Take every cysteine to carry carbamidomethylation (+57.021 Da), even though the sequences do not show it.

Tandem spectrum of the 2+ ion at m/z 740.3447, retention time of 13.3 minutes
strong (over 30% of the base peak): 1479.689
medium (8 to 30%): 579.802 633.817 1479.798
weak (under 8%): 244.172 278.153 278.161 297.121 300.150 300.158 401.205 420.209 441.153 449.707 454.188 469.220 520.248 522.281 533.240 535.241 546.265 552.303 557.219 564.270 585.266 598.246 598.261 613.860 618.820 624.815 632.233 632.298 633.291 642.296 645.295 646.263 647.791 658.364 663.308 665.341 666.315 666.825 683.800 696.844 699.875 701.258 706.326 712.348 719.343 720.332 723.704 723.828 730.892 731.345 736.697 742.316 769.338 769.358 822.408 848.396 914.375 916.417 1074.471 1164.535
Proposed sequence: LYESAFHPDSGEK, 0.90
Formula: C66H94N16O23; Calculated mass: 1478.6678 Da; Intensity explained: 14%; Backbone bonds with an ion: 7 of 12; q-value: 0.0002; Residues whose order the peaks leave open: Y2-E3, S4-A5, S10-K13
Assignments:
420.21 y4
535.24 y5
632.30 y6
769.34 y7
916.42 y8
1074.47 y10
683.80 y12 2+
564.27 b5
848.40 b7
449.71 y8-H2O 2+
546.27 b5-H2O
731.35 parent-H2O 2+

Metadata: The sample was digested using trypsin. Spectra were acquired on timsTOF Pro.